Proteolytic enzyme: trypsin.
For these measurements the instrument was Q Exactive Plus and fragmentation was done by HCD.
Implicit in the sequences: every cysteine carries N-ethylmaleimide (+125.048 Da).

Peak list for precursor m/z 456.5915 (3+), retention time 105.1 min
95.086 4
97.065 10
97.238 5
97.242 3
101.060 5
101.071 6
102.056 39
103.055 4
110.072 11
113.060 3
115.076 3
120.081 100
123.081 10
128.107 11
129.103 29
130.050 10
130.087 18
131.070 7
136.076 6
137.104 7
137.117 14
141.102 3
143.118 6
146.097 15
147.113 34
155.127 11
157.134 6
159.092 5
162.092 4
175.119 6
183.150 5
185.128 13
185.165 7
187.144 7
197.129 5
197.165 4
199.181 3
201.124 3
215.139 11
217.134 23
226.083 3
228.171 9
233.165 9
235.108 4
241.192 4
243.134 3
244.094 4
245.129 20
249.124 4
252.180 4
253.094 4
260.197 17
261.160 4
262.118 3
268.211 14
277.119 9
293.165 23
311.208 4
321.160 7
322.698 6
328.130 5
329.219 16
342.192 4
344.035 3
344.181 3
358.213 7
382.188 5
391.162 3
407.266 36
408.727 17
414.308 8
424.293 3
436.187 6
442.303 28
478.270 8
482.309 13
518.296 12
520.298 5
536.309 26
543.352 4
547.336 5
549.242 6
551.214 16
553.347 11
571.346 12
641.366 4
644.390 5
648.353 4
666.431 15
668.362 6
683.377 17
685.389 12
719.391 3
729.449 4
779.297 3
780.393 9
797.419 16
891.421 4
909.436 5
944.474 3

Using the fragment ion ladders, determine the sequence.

A neutral mass of 1366.753 Da follows from the precursor at m/z 456.5915 with charge 3+.

y series (read from the C-terminus; start 19.018, water plus a proton):
y1 147.113: +128.095 = K
y2 260.197: +113.084 = L/I
y3 407.266: +147.069 = F
y4 536.309: +129.043 = E
y5 683.377: +147.068 = F
y6 797.419: +114.042 = N
Intact peptide (MH+) less the final y ion: 570.34 = an open gap

b series (read from the N-terminus; start 1.007, a proton):
b2 228.171: +227.164 = a gap, perhaps K + V
b3 329.219: +101.048 = T
b4 442.303: +113.084 = L/I
b5 571.346: +129.043 = E
b6 685.389: +114.043 = N

Combined: {227.164}TLENFEFLK. These steps give only the mass of each gap. I and L are not distinguished.

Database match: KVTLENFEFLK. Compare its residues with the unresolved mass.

- KV: calculated 227.163, observed 227.164
Peptide mass: 1366.750 Da (calculated).

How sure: confident, 99%
Annotated peaks: 120.081 -> immonium F | 102.056 -> immonium E | 407.266 -> y3 | 147.113 -> y1 | 129.103 -> y1-H2O | 442.303 -> b4 | 536.309 -> y4 | 130.087 -> y1-NH3 | 260.197 -> y2 | 683.377 -> y5 | 329.219 -> b3 | 797.419 -> y6 | 571.346 -> b5 | 518.296 -> y4-H2O | 685.389 -> b6 | 228.171 -> b2 | 780.393 -> y6-NH3 | 414.308 -> a4 | 668.362 -> b6-NH3 | 909.436 -> y7-NH3 | 342.192 -> y5^2 | 311.208 -> b3-H2O | 543.352 -> a5 | 391.162 -> ENF internal | 944.474 -> b8-NH3 | 424.293 -> b4-H2O | 344.181 -> TLE internal